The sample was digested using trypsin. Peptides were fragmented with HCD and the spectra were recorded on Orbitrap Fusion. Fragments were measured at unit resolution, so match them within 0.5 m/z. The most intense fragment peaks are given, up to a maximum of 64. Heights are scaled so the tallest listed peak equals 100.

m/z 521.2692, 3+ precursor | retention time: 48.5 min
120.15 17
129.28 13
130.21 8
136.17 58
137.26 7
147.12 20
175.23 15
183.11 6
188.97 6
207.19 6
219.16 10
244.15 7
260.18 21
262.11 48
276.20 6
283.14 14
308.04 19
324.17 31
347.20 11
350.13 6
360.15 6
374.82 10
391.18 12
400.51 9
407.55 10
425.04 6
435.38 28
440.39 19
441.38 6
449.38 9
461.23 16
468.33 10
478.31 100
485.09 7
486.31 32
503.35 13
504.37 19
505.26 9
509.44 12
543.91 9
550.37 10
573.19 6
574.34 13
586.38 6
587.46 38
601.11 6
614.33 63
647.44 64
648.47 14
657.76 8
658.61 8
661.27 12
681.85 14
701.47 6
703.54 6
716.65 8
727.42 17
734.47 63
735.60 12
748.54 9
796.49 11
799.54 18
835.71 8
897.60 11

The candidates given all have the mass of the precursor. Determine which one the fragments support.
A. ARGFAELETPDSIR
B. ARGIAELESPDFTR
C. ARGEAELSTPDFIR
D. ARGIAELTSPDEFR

Select C (ARGEAELSTPDFIR). Counting the matched b and y ions gives 4 for A, 2 for B, 15 for C and 2 for D.

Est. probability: 99%
Labelled peaks: 120.15 = F immonium, 175.23 = y1, 324.17 = y5++, 374.82 = y6++, 435.38 = y3, 449.38 = b9-H2O++, 468.33 = b5-NH3, 550.37 = y4, 586.38 = a6, 614.33 = b6, 647.44 = y5, 648.47 = y5 iso1, 727.42 = b7, 748.54 = y6, 796.49 = b8-H2O